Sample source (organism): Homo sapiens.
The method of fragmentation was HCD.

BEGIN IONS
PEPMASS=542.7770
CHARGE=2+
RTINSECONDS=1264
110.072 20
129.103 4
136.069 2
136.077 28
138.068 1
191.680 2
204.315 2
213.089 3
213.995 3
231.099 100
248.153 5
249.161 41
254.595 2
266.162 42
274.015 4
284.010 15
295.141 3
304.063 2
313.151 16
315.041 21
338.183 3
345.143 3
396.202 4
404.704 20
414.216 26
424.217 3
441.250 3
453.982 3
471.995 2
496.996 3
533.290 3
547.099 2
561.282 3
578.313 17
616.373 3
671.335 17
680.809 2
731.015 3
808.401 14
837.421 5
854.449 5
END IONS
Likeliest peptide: YIHKPTNPD
Confidence: strong
Formula: C49H73N13O15; Calculated mass: 1083.5349 Da; Mass error: +4.2 ppm; Matched intensity: 76%; Bonds covered: 4 of 8; Organism: Homo sapiens; Measured neutral mass: 1083.539 Da; Residues the ladder does not order: Y1-I2, K4-T6, P8-D9
Assigned peaks: imm(H) = 110.072, imm(Y) = 136.077, y2-18 = 213.089, y2 = 231.099, a2 = 249.161, internal HK = 266.162, internal PTN-18 = 295.141, internal PTN = 313.151, y3 = 345.143, b3-18 = 396.202, y7(2+) = 404.704, b3 = 414.216, internal KPTN = 441.250, y6 = 671.335, y7 = 808.401, b7-17 = 837.421, b7 = 854.449